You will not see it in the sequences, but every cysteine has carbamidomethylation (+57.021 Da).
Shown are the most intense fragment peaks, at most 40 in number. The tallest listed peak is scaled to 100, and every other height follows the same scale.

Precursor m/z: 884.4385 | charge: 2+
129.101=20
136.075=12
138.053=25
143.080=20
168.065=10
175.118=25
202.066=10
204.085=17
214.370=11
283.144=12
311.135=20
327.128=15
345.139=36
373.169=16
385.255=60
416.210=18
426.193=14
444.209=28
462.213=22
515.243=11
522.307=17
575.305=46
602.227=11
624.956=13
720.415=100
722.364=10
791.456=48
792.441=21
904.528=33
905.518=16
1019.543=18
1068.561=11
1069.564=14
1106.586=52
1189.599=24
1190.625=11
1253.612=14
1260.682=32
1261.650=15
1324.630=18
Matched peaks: 175.118: y1+ +R, 385.255: y3+ +PI, 522.307: y4+ +H, 720.415: y6+ +PT, 791.456: y7+ +A, 904.528: y8+ +L, 1019.543: y9+ +D, 1106.586: y10+ +S, 1253.612: y11+ +M(ox), 143.080: b2+ +AA, 345.139: b4+ +SD, 444.209: b5+ +V, 515.243: b6+ +A, 327.128: b4-H2O+, 426.193: b5-H2O+, 416.210: a5+, 373.169: internal ASDV
Proposed sequence: AASDVAM(ox)SDLAPTHPIR
Conf.: 0.99
Calculated monoisotopic mass: 1766.8621 Da
Precursor mass error: +0.2 ppm
Neutral mass: 1766.862 Da
Order taken from the database: S3-D4, P12-T13, P15-I16

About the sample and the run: In terms of species, the sample is from Dreissena rostriformis bugensis. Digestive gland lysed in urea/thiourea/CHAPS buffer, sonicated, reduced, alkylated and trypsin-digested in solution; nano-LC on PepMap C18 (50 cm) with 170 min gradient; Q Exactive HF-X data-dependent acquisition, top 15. Experimental condition: material: digestive gland. The digest was prepared with trypsin. MS instrument: Q Exactive HF-X.